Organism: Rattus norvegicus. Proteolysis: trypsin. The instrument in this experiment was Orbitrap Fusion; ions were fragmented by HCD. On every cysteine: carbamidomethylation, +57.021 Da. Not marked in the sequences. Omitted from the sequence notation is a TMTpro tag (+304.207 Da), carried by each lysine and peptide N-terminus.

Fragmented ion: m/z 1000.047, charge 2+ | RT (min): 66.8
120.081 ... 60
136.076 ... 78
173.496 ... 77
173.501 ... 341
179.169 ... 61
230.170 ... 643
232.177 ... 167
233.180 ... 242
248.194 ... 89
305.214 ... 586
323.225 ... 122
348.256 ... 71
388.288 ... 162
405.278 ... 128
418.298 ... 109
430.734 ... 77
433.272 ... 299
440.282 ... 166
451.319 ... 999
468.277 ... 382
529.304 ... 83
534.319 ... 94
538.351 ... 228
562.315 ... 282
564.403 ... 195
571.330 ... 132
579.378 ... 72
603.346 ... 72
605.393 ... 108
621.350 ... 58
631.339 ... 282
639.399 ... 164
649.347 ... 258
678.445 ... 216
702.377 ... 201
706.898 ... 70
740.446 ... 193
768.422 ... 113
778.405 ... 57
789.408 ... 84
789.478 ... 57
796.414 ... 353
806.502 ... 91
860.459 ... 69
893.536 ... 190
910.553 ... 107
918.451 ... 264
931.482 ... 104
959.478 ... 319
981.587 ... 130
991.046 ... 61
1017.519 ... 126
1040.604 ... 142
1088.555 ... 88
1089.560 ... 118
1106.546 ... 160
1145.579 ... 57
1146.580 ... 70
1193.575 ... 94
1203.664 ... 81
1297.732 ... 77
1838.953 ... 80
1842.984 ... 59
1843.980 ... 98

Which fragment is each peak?
451.319 -> y1+ +K | 564.403 -> y2+ +I | 678.445 -> y3+ +N | 806.502 -> y4+ +Q | 893.536 -> y5+ +S | 1040.604 -> y6+ +F | 1203.664 -> y7+ +Y | 433.272 -> b1+ +Q | 562.315 -> b2+ +E | 649.347 -> b3+ +S | 796.414 -> b4+ +F | 959.478 -> b5+ +Y | 1106.546 -> b6+ +F | 1193.575 -> b7+ +S | 789.478 -> y4-NH3+ | 631.339 -> b3-H2O+ | 778.405 -> b4-H2O+ | 405.278 -> a1+ | 534.319 -> a2+ | 621.350 -> a3+ | 768.422 -> a4+ | 931.482 -> a5+ | 120.081 -> imm(F) | 136.076 -> imm(Y) | 305.214 -> whole tag

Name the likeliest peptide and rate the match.
QESFYFSQNIK, probable, 90%

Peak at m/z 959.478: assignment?
The ion b5+ gives the peak at m/z 959.478; it corresponds to the first 5 residues (QESFY), charge 1+.